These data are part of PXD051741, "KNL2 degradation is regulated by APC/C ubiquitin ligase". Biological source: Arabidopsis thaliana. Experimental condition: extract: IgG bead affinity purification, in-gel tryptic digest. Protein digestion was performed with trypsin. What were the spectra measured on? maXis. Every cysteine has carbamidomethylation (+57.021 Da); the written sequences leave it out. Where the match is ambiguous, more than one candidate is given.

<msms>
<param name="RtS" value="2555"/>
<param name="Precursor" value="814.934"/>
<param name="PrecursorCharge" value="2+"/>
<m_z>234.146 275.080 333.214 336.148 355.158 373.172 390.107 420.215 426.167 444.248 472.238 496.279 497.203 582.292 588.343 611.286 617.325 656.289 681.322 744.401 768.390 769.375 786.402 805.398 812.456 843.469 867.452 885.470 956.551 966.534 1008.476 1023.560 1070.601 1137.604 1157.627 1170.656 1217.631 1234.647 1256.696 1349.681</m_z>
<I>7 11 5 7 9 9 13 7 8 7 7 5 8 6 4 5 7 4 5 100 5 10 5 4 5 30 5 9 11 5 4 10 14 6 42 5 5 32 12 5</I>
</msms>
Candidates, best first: {"GESVVSNLVPVQSASR": "90%"}
Formula: C68H117N21O25
Share of listed intensity explained: 63%
Cleavages seen: 7 of 15
Peak identities:
* 744.40 = y7
* 1157.63 = y11
* 843.47 = y8
* 1070.60 = y10
* 1256.70 = y12
* 956.55 = y9
* 769.38 = b8-NH3
* 355.16 = b4-H2O
* 885.47 = b9
* 373.17 = b4
* 444.25 = a5
* 420.22 = y4
* 472.24 = b5
* 786.40 = b8
* 768.39 = b8-H2O
* 867.45 = b9-H2O
* 656.29 = b7-NH3